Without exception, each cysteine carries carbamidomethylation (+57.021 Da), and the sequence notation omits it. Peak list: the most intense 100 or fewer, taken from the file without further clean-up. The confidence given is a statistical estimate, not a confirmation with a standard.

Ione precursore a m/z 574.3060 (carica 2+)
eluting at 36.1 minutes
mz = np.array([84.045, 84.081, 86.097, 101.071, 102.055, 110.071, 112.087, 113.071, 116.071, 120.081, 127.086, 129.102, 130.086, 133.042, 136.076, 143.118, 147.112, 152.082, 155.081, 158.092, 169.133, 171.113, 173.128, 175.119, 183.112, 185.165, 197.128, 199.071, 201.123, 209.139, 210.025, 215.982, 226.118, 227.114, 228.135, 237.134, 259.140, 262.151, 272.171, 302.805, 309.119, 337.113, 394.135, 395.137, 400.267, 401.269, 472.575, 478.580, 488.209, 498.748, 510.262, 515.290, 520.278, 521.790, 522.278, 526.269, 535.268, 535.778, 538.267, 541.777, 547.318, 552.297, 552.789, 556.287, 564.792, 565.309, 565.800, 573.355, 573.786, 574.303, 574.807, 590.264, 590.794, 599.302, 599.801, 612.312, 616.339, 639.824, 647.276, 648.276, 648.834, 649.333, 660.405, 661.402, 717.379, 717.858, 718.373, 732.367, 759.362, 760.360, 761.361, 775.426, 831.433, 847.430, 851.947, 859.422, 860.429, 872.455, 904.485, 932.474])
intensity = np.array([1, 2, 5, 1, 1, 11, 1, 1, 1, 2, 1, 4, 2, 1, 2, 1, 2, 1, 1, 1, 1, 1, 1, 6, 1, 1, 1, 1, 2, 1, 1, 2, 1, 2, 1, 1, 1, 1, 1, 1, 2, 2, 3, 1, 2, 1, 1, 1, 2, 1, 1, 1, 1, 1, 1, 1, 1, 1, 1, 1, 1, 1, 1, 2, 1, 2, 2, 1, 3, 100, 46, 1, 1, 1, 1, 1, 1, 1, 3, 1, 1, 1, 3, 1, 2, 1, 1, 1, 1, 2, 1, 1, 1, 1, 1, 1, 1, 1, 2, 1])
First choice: SREDLSALTR - secure
Modifications: none
Formula: C46H82N16O18
Precursor mass error: -1.6 ppm
Bonds covered: 7 of 9
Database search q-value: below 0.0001
Protein: Tight junction protein ZO-3 (Tjp3, Q9QXY1)
Organism: Mus musculus
Precursor neutral mass: 1146.597 Da
Peak labels: y1 175.119; y5 547.318; y6 660.405; y7 775.426; y8 904.485; b4 488.209; b7 759.362; b8 872.455; y1-NH3 158.092; y2-NH3 259.140; y9-H2O^2 521.790; y9-NH3^2 522.278; b2-NH3 227.114; precursor-H2O^2 565.309; precursor-NH3^2 565.800; precursor^2 574.303; Imm-E-H2O 84.045; Imm-L/I 86.097; Imm-E 102.055; Imm-R-NH3 112.087; precursor^2 isotope 574.807; y6 isotope 661.402

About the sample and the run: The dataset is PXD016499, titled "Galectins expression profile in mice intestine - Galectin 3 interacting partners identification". Sample species: Mus musculus. Sample details: strain: C57BL/6; material: jejunum enterocytes. Protein cleavage by trypsin. Fragmentation mode: HCD.